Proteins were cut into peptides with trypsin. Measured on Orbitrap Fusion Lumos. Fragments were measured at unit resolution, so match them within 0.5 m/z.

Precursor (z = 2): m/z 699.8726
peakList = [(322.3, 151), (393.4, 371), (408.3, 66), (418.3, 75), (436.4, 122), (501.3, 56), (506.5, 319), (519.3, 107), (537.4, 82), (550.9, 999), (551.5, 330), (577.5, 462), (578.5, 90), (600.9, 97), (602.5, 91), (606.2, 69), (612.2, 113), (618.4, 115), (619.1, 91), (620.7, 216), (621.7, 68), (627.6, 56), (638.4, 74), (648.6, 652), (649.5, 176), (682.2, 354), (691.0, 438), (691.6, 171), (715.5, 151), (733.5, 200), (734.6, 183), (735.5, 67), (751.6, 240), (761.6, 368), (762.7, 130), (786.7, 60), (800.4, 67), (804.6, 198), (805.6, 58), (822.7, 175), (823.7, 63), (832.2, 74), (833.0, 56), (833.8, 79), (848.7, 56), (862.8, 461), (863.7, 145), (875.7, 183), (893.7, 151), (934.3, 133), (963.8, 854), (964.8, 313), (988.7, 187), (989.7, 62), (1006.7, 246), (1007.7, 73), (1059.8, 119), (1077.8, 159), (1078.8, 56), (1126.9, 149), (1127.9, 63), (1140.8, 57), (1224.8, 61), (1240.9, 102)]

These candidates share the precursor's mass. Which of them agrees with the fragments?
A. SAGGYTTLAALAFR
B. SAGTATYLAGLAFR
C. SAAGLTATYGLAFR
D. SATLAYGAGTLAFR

A
How many b and y ions match? 20 for A, 9 for B, 10 for C and 10 for D.

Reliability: confident, 99%
Peaks accounted for: y2 322.3, y3 393.4, a5 408.3, b5-H2O 418.3, b5 436.4, y4 506.5, b6-H2O 519.3, b6 537.4, y5 577.5, y5 M+1 578.5, y12-H2O++ 612.2, b7 638.4, y6 648.6, y6 M+1 649.5, parent-H2O++ 691.0, b8-H2O 733.5, b8 751.6, y7 761.6, y7 M+1 762.7, b9-H2O 804.6, b9 822.7, b9 M+1 823.7, y8 862.8, y8 M+1 863.7, b10-H2O 875.7, b10 893.7, y9 963.8, y9 M+1 964.8, b11-H2O 988.7, b11 1006.7, b11 M+1 1007.7, b12-H2O 1059.8, b12 1077.8, b12 M+1 1078.8, y10 1126.9, y10 M+1 1127.9, b13 1224.8, y12 1240.9